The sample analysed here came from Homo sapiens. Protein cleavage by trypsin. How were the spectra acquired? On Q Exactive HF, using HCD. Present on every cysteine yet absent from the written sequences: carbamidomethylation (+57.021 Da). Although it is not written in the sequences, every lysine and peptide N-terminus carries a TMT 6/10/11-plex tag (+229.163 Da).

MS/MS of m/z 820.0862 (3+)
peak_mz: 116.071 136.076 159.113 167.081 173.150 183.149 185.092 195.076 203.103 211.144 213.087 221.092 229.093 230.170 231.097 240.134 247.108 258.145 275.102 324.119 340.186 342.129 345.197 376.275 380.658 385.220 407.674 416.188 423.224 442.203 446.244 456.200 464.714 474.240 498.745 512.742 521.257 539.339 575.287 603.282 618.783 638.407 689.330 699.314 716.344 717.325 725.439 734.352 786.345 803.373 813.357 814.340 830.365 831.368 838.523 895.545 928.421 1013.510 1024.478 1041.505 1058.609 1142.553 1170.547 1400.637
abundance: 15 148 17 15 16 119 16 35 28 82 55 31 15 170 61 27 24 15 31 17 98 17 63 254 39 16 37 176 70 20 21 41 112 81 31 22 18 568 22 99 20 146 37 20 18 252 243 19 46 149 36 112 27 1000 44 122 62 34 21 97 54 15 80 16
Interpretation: DEENNPLETEYGLSVYK
Posterior probability: 99%
Modified residues: only the fixed ones | Calculated mass: 2457.2317 Da | Mass error: +2.1 ppm | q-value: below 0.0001 | Protein: DNA replication licensing factor MCM3 (MCM3, P25205) | Protein positions: 178-194 | Measured neutral mass: 2457.237 Da | Order not fixed by the main ion series: T9-E10
Annotation:
b5 831.368
y2 539.339
y1 376.275
b4 717.325
y4 725.439
intact tag 230.170
a5 803.373
Imm-Y 136.076
y3 638.407
y6 895.545
int. PL-CO 183.149
b5-NH3 814.340
b3 603.282
int. PLE 340.186
b7 1041.505
int. PL 211.144
b2 474.240
b8 1170.547
b1 345.197
b6 928.421
int. ET 231.097
int. ET-H2O 213.087
y7 1058.609
y5 838.523
a4 689.330
b5-H2O 813.357
a7 1013.510
int. YG 221.092
int. ET-CO 203.103
int. GLS-H2O 240.134
a3 575.287
b7-NH3 1024.478
a2 446.244
b4-H2O 699.314
b10 1400.637
int. GLS 258.145
int. NN 229.093
a8 1142.553